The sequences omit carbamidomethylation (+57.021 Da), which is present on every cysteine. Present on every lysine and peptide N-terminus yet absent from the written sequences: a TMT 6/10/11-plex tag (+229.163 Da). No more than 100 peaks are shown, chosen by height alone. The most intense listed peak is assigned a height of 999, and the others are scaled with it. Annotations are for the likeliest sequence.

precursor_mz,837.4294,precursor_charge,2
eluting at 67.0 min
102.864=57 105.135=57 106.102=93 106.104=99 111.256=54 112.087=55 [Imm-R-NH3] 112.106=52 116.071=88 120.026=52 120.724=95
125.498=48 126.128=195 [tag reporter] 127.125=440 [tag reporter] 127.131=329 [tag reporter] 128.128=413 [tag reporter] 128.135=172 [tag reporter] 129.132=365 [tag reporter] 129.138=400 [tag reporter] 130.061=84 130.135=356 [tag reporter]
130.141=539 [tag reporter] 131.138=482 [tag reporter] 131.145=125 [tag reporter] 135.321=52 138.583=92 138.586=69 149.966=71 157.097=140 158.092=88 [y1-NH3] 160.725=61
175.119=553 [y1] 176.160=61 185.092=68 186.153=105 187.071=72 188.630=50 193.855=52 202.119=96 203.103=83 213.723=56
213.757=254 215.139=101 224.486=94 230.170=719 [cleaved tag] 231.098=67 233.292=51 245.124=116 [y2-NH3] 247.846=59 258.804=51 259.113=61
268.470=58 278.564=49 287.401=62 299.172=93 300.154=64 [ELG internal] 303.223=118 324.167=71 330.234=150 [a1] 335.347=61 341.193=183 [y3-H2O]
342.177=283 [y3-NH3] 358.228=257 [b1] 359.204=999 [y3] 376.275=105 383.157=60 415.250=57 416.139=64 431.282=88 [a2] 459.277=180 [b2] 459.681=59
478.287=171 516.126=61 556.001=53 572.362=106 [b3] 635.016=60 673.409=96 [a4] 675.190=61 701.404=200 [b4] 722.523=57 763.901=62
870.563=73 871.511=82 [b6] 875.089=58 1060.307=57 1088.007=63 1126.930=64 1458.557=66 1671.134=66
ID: QTLELGEEADPSR
ID confidence: confident
PTMs: only the fixed ones; Chemical formula: C67[13C]4H117N18[15N]O27; Calculated mass: 1672.8471 Da; Matched intensity: 64%; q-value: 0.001; Measured neutral mass: 1672.844 Da; Residues whose order the peaks leave open: L5-G6, E7-D10, P11-S12

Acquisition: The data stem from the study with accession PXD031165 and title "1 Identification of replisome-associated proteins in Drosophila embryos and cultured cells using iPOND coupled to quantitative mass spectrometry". Source organism: Drosophila melanogaster. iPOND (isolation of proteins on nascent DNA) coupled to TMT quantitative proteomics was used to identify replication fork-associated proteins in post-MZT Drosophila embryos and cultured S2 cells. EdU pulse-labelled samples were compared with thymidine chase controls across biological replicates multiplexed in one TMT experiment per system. The sample: material: whole embryos; time: 3-5 h after egg laying (post-MZT); extract: iPOND streptavidin pull-down of EdU-labelled nascent chromatin; multiplexed conditions: EdU pulse and thymidine chase replicates. Protein digestion was performed with trypsin. Fragmentation = HCD.